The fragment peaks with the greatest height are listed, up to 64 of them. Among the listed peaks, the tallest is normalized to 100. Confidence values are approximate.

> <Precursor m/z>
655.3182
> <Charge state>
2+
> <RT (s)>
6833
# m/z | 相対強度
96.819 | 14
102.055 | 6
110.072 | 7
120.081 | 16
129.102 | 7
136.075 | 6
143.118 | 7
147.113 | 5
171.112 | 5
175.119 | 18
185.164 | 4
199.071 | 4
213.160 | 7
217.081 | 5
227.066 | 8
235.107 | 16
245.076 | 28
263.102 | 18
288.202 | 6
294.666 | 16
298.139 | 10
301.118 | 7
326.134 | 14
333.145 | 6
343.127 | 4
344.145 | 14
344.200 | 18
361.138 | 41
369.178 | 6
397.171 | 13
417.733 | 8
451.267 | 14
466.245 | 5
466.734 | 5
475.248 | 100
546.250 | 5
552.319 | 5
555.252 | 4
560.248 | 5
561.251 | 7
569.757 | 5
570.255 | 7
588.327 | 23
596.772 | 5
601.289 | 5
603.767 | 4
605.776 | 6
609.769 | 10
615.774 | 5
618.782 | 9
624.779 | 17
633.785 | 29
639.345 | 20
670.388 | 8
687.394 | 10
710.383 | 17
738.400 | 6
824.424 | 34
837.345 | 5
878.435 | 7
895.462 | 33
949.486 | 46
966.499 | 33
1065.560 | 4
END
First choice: EDVAANASTYLR
Probability: 0.90
Calculated mass: 1308.6310 Da; Measured neutral mass: 1308.622 Da; Order not shown by the fragments: E1-D2, S8-T9
Labelled peaks: y1 = 175.119 | y2 = 288.202 | y3 = 451.267 | y5 = 639.345 | y6 = 710.383 | y7 = 824.424 | y8 = 895.462 | y9 = 966.499 | y10 = 1065.560 | b2 = 245.076 | b3 = 344.145 | y8-NH3 = 878.435 | b2-H2O = 227.066 | b3-H2O = 326.134 | b4-H2O = 397.171 | a1 = 102.055 | a2 = 217.081 | int VA-CO = 143.118 | int VA = 171.112 | Imm-Y = 136.075

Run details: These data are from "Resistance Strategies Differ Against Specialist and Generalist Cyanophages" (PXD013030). The sample: organism: Synechococcus; treatment: cyanophage infection. Digestion enzyme: trypsin. The instrument was Q Exactive, and the fragmentation method was HCD.